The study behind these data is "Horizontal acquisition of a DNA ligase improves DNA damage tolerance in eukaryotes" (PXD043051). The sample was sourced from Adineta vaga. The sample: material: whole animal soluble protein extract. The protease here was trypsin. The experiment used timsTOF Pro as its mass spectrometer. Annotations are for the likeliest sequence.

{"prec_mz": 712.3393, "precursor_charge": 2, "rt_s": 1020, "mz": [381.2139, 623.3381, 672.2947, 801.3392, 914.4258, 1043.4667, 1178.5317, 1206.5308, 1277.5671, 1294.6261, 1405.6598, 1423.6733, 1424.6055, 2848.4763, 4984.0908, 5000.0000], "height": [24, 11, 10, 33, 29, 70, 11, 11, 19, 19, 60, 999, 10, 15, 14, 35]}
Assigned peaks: 381.2139 y(3) +YAK, 623.3381 y(5) +LE, 1294.6261 y(10), 672.2947 b(5), 801.3392 b(6) +E, 914.4258 b(7) +L, 1043.4667 b(8) +E, 1206.5308 b(9) +Y, 1277.5671 b(10) +A, 1178.5317 a(9), 1423.6733 parent
Likeliest peptide: EREQEELEYAK
Assignment confidence: 99%
Modifications: none | Calculated monoisotopic mass: 1422.6627 Da | Explained intensity: 90% | Backbone bonds with an ion: 7 of 10 | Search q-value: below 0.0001 | Neutral mass: 1422.664 Da | Residues whose order the peaks leave open: R2-E5